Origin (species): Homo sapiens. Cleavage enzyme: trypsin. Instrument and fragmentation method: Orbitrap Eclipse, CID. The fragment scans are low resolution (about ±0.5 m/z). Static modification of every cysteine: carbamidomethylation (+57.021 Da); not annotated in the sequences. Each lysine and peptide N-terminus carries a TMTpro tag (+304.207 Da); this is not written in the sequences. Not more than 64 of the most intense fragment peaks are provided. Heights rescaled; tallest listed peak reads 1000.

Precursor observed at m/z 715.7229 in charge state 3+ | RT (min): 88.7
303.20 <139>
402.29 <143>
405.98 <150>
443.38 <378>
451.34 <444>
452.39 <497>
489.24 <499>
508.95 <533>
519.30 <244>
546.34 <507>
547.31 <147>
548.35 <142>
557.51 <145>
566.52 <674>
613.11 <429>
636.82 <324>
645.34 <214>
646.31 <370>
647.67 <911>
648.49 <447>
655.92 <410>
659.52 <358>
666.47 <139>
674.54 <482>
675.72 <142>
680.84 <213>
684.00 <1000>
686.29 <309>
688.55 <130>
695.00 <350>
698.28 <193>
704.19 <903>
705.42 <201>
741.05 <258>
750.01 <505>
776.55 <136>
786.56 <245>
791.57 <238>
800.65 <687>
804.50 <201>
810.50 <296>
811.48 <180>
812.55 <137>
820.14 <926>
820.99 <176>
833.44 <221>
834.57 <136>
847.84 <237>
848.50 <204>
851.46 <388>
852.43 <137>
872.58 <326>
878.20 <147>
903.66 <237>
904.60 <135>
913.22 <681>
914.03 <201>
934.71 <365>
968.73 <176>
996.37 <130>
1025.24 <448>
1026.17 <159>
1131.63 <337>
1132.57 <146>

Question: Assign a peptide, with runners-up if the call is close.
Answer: LTPTSVLDYFGTGSVQR
Assignment confidence: near certain, 99%

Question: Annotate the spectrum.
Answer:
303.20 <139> y2
402.29 <143> y3
405.98 <150> ?
443.38 <378> ?
451.34 <444> ?
452.39 <497> ?
489.24 <499> y4
508.95 <533> ?
519.30 <244> b2
546.34 <507> y5
547.31 <147> y5 isotope
548.35 <142> ?
557.51 <145> b8-H2O++
566.52 <674> b8++
613.11 <429> ?
636.82 <324> ?
645.34 <214> ?
646.31 <370> ?
647.67 <911> b9++
648.49 <447> ?
655.92 <410> ?
659.52 <358> ?
666.47 <139> ?
674.54 <482> ?
675.72 <142> ?
680.84 <213> ?
684.00 <1000> ?
686.29 <309> ?
688.55 <130> ?
695.00 <350> ?
698.28 <193> ?
704.19 <903> ?
705.42 <201> ?
741.05 <258> b11-H2O++
750.01 <505> b11++
776.55 <136> ?
786.56 <245> b5-H2O
791.57 <238> b12-H2O++
800.65 <687> b12++
804.50 <201> b5
810.50 <296> ?
811.48 <180> ?
812.55 <137> ?
820.14 <926> b13-H2O++
820.99 <176> ?
833.44 <221> y8-H2O
834.57 <136> y8-H2O isotope
847.84 <237> ?
848.50 <204> ?
851.46 <388> y8
852.43 <137> y8 isotope
872.58 <326> b14++
878.20 <147> ?
903.66 <237> b6
904.60 <135> b6 isotope
913.22 <681> b15-H2O++
914.03 <201> ?
934.71 <365> ?
968.73 <176> ?
996.37 <130> ?
1025.24 <448> ?
1026.17 <159> ?
1131.63 <337> b8
1132.57 <146> b8 isotope

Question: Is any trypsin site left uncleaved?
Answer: Zero missed sites.

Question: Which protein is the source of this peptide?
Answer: Replication factor C subunit 1 (RFC1, P35251), residues 160 to 176.

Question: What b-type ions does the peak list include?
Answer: b2, b5, b6, b8, b9, b11, b12 and b14.

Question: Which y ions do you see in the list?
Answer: y2, y3, y4, y5 and y8.